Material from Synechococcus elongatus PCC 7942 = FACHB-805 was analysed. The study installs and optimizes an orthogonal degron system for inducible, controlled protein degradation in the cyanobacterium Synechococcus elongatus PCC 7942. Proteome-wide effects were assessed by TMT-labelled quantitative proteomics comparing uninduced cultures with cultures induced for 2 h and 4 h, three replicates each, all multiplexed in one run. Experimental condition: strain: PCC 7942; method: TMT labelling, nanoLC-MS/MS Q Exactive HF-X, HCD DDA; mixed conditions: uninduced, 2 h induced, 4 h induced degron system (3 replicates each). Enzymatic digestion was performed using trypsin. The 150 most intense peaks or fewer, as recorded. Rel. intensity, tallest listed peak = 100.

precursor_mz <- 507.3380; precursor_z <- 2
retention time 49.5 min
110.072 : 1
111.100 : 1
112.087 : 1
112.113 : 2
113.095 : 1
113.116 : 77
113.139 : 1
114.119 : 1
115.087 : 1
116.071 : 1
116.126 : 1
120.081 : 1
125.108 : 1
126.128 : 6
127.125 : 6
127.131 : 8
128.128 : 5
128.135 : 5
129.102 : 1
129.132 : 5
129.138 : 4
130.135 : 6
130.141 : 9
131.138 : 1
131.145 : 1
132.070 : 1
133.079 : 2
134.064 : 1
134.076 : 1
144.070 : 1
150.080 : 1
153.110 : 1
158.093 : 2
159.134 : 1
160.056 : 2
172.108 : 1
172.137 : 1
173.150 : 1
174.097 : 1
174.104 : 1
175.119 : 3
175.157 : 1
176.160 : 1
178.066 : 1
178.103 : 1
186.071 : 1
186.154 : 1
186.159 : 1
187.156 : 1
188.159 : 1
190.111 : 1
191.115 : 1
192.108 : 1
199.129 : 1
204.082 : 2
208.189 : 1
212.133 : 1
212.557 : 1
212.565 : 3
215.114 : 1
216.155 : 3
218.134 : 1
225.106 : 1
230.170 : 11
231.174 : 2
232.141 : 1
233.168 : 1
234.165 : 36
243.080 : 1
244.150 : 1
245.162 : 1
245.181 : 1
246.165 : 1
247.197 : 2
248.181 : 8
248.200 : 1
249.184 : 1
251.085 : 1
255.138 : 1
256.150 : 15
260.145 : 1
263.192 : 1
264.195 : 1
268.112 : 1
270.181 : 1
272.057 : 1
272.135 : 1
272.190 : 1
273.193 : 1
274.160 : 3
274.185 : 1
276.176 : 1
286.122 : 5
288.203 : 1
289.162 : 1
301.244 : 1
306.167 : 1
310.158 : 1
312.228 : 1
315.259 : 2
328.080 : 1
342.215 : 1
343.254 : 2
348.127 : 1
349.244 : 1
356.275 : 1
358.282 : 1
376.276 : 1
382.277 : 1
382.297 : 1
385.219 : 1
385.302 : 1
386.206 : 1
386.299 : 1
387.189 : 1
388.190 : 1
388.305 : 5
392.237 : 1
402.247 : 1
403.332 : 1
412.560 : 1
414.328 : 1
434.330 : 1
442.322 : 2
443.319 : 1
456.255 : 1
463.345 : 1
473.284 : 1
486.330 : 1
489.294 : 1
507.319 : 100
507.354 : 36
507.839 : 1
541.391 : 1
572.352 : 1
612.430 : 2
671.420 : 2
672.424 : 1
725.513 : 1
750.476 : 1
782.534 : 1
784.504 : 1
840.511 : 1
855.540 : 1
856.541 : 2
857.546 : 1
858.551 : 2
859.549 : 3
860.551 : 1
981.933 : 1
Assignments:
112.087 → imm R-NH3
126.128 → reporter
127.125 → reporter
127.131 → reporter
128.128 → reporter
128.135 → reporter
129.132 → reporter
129.138 → reporter
130.135 → reporter
130.141 → reporter
131.138 → reporter
131.145 → reporter
158.093 → y1-NH3
175.119 → y1
215.114 → y2-NH3
230.170 → tag ion
231.174 → tag ion isotope
232.141 → y2
272.135 → y3-NH3
289.162 → y3
315.259 → a1
343.254 → b1
385.219 → y4-NH3
402.247 → y4
414.328 → a2
442.322 → b2
456.255 → y5-NH3
473.284 → y5
541.391 → b3
572.352 → y6
612.430 → b4
671.420 → y7
672.424 → y7 isotope
725.513 → b5
782.534 → b6
Peptide call: [TMT6plex]-IVVALGGR, 0.90
Formula: C43[13C]4H85N12[15N]O11 | Theoretical neutral mass: 1012.6596 Da | Error: +1.8 ppm | Matched intensity: 20% | Cleavages seen: 7 of 7 | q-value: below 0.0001